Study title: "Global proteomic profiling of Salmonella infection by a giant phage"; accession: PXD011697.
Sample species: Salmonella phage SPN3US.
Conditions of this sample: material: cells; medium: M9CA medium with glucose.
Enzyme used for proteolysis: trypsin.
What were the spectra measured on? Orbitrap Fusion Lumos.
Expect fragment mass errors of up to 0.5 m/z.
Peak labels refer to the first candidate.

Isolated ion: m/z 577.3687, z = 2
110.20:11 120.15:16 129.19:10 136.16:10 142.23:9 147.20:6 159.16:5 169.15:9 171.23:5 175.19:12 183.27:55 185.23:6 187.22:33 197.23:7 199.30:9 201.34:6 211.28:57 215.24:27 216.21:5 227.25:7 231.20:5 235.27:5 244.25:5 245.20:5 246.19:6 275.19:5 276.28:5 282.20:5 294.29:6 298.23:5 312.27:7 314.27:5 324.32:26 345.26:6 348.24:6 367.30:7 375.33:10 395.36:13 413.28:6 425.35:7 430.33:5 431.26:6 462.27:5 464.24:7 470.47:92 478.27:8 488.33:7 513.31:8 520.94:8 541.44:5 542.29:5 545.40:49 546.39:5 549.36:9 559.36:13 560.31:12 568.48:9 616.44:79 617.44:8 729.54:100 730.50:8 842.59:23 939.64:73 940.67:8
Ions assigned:
y1 175.19
y3 375.33
y4 488.33
y5 545.40
y6 616.44
y7 729.54
y8 842.59
y9 939.64
y9++ 470.47
y10++ 520.94
b2 215.24
b3 312.27
b4 425.35
b2-H2O 197.23
b3-H2O 294.29
a2 187.22
prec-H2O++ 568.48
y5 iso1 546.39
y6 iso1 617.44
y7 iso1 730.50
y9 iso1 940.67
Rank 1: ITPLLAGIVTR, 99%
Modifications: none
Formula: C53H96N14O14
Monoisotopic mass: 1152.7230 Da
Error: -0.2 ppm
Explained intensity: 58%